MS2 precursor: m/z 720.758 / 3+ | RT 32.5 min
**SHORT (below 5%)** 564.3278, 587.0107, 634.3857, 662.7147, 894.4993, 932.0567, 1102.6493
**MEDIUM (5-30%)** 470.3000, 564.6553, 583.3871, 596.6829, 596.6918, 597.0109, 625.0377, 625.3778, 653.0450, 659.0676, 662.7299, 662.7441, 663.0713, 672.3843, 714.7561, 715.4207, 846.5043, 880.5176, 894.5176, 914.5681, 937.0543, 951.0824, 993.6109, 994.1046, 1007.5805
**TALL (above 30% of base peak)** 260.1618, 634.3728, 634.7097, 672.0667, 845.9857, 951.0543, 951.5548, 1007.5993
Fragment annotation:
| m/z | ion |
|---|---|
| 260.1618 | y2+ |
| 470.3000 | y4+ |
| 583.3871 | y5+ |
| 634.3857 | b11-H2O++ |
| 714.7561 | p-H2O+++ |
| 715.4207 | y12++ |
| 845.9857 | b14++ |
| 894.5176 | b15++ |
| 951.0543 | b16++ |
| 951.5548 | b16++ isotope |
| 1007.5993 | b17++ |
Call: ADLKFRIKQKGEYLPLLQ - strong, 90%
Modified residues: none
Calculated monoisotopic mass: 2159.2467 Da
Backbone bonds with an ion: 6 of 17
Protein match: Ornithine transcarbamylase, mitochondrial (Otc, P11725)
Species: Mus musculus
Neutral mass: 2159.252 Da
Residues the ladder does not order: A1-R6, I7-Y13

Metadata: The sample was taken from Mus musculus. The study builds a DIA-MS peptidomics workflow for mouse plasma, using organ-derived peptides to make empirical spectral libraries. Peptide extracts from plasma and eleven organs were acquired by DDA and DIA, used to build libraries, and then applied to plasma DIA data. Experimental condition: material: liver; extract: endogenous peptide extract. The peptides were measured without protease digestion. The peptides were measured on timsTOF HT.